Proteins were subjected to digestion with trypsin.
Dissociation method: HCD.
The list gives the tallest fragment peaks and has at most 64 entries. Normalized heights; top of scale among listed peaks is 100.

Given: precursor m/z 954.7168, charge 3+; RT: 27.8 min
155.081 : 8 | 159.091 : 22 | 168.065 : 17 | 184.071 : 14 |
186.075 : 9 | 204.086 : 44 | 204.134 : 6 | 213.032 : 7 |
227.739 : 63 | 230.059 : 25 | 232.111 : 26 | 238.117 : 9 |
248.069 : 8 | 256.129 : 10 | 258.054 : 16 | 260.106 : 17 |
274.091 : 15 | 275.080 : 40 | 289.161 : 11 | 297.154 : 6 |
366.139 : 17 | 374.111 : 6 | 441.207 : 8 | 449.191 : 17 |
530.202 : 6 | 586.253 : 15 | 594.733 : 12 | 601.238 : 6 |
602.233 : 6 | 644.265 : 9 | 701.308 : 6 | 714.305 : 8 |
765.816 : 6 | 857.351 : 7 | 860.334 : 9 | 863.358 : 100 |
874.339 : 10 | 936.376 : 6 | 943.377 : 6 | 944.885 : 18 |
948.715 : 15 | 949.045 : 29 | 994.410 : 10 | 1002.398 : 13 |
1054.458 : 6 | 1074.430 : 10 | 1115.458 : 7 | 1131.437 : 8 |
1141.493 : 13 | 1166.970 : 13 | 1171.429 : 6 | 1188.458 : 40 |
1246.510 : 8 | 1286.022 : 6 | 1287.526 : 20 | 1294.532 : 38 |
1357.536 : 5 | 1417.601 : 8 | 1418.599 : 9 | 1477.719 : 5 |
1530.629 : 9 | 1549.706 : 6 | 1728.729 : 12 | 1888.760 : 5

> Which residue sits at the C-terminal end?
Arginine, R.

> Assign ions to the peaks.
289.161 y3 +GGR
449.191 y4 +C(+57.02)
586.253 y5 +H
714.305 y6 +Q
874.339 y7 +C(+57.02)
1002.398 y8 +Q
1131.437 y9 +E
1188.458 y10 +G
594.733 y10^2+
1287.526 y11 +V
644.265 y11^2+
1530.629 y13 +GW
765.816 y13^2+
1728.729 y15 +PT
1888.760 y16 +C(+57.02)
944.885 y16^2+
994.410 y17^2+ +V
1074.430 y18^2+ +C(+57.02)
1166.970 y20^2+ +GQ
1294.532 y23^2+ +PGT
863.358 y23^3+
275.080 b2 +C(+57.02)N
530.202 b5 +PGT
1171.429 y10-NH3
936.376 y16-NH3^2+
1286.022 y23-NH3^2+
258.054 b2-NH3
948.715 precursor-H2O^3+
949.045 precursor-NH3^3+
155.081 internal PG
232.111 internal C(+57.02)V-CO
238.117 internal PGT-H2O
256.129 internal PGT
260.106 internal C(+57.02)V
441.207 internal PGTGQ
601.238 internal PGTGQC(+57.02)
159.091 Imm-W

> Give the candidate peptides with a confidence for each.
C(+57.02)NPGTGQC(+57.02)VC(+57.02)PTGWVGEQC(+57.02)QHC(+57.02)GGR, 99%